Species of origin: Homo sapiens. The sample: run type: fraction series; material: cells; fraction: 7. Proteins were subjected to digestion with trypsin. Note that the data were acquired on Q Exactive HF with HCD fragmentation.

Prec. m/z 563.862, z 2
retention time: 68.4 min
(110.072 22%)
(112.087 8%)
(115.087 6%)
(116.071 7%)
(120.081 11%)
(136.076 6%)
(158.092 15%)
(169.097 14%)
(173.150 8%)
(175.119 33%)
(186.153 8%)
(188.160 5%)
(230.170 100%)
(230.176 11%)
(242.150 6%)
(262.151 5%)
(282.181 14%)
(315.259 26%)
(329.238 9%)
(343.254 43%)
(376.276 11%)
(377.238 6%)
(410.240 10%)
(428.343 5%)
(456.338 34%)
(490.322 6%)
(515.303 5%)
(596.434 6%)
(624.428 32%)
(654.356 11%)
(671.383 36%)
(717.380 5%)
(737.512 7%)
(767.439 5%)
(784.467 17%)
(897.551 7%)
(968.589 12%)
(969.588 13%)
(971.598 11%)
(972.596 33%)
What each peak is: intact tag at 230.17; b1 at 343.25; y6 at 671.38; b2 at 456.34; y1 at 175.12; b4 at 624.43; a1 at 315.26; y7 at 784.47; y1-NH3 at 158.09; int. PA at 169.10; int. IPA at 282.18; y6-NH3 at 654.36; int. PALQ at 410.24; Imm-R-NH3 at 112.09; b5 at 737.51; int. LQ at 242.15; a4 at 596.43; y2 at 262.15; y7-NH3 at 767.44; a2 at 428.34
Top candidate: [+229.1629]-IIPALQSR (confidence 99%)
Calculated mass: 1125.7073 Da
Explained intensity: 68%
Measured neutral mass: 1125.709 Da
Order taken from the database: P3-A4